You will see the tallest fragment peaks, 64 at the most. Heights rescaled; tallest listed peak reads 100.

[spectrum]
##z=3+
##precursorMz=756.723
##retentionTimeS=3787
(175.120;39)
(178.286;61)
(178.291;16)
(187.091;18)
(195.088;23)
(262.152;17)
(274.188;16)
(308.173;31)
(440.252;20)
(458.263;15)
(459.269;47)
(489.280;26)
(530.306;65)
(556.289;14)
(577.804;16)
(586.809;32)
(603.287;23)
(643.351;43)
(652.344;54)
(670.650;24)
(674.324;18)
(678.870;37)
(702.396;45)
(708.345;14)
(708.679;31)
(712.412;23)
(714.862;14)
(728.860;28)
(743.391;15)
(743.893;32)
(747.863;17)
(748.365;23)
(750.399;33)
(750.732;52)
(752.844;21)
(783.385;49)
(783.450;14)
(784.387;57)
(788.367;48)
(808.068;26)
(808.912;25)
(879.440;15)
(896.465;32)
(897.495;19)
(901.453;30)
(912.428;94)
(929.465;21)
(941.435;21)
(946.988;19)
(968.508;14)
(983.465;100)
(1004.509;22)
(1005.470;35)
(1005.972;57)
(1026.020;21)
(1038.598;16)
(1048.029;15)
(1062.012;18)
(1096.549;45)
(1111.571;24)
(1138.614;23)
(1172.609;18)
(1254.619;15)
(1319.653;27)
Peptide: GHIPSPLPSQSALAEMYNISR - secure
PTMs: none; Elemental formula: C99H158N28O31S; Cleavages seen: 12 of 20; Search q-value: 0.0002; Species: Escherichia coli; Observed mass: 2267.147 Da; Residues the ladder does not order: G1-H2, P4-L7, P8-Q10, S11-A12, N18-I19
Labelled peaks: [(983.465, "y(8)"), (912.428, "y(7)"), (652.344, "y(5)"), (783.385, "y(6)"), (1096.549, "y(9)"), (702.396, "b(7)"), (643.351, "b(13)++"), (175.120, "y(1)"), (678.870, "b(14)++"), (586.809, "b(12)++"), (308.173, "b(3)"), (489.280, "y(4)"), (808.912, "b(16)++"), (195.088, "b(2)"), (1172.609, "b(12)"), (262.152, "y(2)"), (577.804, "b(12)-H2O++"), (743.391, "b(15)++"), (1254.619, "y(11)")]

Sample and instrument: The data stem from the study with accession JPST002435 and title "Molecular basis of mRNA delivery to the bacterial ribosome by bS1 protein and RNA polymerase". Sample organism: Escherichia coli. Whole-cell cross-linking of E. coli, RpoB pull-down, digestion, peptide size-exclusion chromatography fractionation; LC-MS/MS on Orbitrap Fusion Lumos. Recorded for this sample: fraction: peptide SEC fraction 8. The digest was prepared with trypsin. Acquired on Orbitrap Fusion Lumos with HCD.